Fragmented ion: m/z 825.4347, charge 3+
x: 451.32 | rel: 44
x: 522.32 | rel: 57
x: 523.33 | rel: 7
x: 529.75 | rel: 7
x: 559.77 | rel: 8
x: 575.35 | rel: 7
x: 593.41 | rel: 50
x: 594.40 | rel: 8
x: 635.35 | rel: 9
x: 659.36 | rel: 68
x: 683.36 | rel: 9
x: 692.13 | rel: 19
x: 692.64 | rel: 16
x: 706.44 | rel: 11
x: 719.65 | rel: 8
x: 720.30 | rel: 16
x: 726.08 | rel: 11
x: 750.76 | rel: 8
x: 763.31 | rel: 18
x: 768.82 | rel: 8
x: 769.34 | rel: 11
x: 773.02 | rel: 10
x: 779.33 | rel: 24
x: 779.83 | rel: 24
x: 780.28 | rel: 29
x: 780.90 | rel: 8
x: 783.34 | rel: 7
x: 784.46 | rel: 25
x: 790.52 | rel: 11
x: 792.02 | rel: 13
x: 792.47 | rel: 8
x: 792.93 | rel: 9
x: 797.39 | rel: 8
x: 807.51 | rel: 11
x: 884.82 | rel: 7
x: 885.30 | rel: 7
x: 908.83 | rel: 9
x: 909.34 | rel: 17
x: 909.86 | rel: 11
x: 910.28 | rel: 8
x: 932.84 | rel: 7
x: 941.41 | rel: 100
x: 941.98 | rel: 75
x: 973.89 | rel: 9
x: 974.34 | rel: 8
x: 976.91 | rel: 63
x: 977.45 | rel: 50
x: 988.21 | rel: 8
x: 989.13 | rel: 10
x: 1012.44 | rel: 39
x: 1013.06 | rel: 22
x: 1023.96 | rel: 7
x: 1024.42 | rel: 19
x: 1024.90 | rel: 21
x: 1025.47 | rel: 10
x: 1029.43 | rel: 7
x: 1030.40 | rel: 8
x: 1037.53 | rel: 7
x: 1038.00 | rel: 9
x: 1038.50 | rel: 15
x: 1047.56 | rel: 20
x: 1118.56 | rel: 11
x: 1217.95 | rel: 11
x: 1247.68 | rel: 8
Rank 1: (+304.21)-GTGDPTTLAEDYDQLAAK(+304.21), probable
Theoretical neutral mass: 2473.2833 Da | Precursor error: -0.4 ppm | Backbone bonds with an ion: 9 of 17 | From protein: D-alanyl-D-alanine carboxypeptidase (KY5_3125c, A0A291Q9J2) | Order taken from the database: G1-D4, P5-L8, D11-Y12, D13-Q14
Fragment matches:
451.32,y1
522.32,y2
593.41,y3
706.44,y4
635.35,b4
1047.56,b8
1118.56,b9
559.77,b9(2+)
1247.68,b10
763.31,b12(2+)
884.82,b14(2+)
941.41,b15(2+)
976.91,b16(2+)
1012.44,b17(2+)
575.35,y3-18
1029.43,b8-18
523.33,y2 13C
594.40,y3 13C

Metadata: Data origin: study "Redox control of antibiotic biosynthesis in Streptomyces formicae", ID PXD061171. Organism of origin: Streptomyces formicae. Sample details: material: whole-cell biomass; medium: SFM agar; time: 5 days growth. Proteolytic enzyme: trypsin. Measured on Orbitrap Eclipse (CID). MS2 resolution: low (0.5 m/z tolerance).